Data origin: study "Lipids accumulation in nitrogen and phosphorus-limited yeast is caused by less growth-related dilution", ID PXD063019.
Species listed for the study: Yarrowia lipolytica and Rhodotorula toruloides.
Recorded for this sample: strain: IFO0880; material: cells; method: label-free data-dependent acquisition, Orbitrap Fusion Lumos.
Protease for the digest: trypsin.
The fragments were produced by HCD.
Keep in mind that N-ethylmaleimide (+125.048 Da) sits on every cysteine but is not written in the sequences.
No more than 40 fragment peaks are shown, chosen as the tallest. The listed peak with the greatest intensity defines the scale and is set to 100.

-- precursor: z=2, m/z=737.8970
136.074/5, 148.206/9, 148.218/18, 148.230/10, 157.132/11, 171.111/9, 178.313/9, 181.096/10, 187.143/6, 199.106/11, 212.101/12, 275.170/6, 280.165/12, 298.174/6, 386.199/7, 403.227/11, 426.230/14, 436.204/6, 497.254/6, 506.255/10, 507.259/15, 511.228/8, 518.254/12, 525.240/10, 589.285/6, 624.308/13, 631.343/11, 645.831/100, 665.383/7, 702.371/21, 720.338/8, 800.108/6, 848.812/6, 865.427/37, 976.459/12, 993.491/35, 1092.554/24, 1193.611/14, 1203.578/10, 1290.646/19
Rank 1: ALPTVQYAIDQGAK (99%)
Mods: none
Precursor mass error: -2.2 ppm
Share of listed intensity explained: 70%
Bond coverage: 10 of 13
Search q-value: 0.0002
Cleavage: one end was not made by the enzyme
Order not shown by the fragments: A1-L2, G12-K14
Peak identities:
  136.074 imm Y
  157.132 a2
  171.111 internal PT-CO
  181.096 internal PT-H2O
  199.106 internal PT
  275.170 y3
  280.165 internal PTV-H2O
  298.174 internal PTV
  386.199 y4-NH3
  403.227 y4
  426.230 internal PTVQ
  497.254 y9 2+
  518.254 y5
  631.343 y6
  645.831 y12 2+
  702.371 y7
  865.427 y8
  976.459 y9-NH3
  993.491 y9
  1092.554 y10
  1193.611 y11
  1290.646 y12